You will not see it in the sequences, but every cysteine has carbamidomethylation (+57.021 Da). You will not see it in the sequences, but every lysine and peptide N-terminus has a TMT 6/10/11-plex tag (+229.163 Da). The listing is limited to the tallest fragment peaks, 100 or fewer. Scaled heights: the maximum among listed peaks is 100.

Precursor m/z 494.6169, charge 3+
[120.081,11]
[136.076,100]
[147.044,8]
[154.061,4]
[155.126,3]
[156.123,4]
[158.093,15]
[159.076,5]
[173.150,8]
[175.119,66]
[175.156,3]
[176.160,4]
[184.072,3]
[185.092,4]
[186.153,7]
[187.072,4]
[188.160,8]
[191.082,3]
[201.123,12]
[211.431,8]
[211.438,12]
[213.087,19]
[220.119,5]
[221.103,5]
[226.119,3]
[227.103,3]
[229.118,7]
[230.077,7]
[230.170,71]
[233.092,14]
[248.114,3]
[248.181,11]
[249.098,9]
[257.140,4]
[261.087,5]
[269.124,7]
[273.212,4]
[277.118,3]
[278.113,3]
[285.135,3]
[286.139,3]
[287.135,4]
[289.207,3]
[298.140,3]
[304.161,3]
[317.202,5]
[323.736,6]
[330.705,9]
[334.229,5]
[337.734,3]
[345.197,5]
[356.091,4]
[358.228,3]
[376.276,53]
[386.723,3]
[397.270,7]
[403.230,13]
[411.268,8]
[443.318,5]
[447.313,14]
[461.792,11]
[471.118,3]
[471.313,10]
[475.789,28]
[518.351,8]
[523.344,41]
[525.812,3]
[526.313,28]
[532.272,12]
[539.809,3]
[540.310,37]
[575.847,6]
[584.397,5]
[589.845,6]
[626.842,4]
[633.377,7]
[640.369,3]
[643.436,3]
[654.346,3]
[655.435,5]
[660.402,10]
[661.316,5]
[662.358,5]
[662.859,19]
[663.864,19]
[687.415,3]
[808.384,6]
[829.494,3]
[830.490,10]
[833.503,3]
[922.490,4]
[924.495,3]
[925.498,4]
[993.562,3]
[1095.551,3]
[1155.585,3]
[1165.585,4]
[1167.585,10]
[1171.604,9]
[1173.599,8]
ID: SKFEEVER
Match probability: 99%
Runners-up: n/a
Modifications: only the fixed ones
Error: -0.2 ppm
Share of listed intensity explained: 30%
Bond coverage: 7 of 7
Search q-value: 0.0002
From protein: Glucosidase 2 subunit beta (Prkcsh, O08795)
Protein positions: 368-375
Organism: Mus musculus
Precursor neutral mass: 1480.829 Da
Peak identities: 175.119: y1; 304.161: y2; 403.230: y3; 532.272: y4; 661.316: y5; 808.384: y6; 317.202: b1; 337.734: b2++; 411.268: b3++; 475.789: b4++; 540.310: b5++; 589.845: b6++; 158.093: y1-NH3; 287.135: y2-NH3; 289.207: a1; 120.081: immonium F; 230.170: whole tag

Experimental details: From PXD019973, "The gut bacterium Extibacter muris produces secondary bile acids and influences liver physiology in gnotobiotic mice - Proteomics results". Source organism: Mus musculus. Recorded for this sample: material: liver. The enzyme used for digestion was trypsin. The instrument in this experiment was Q Exactive HF.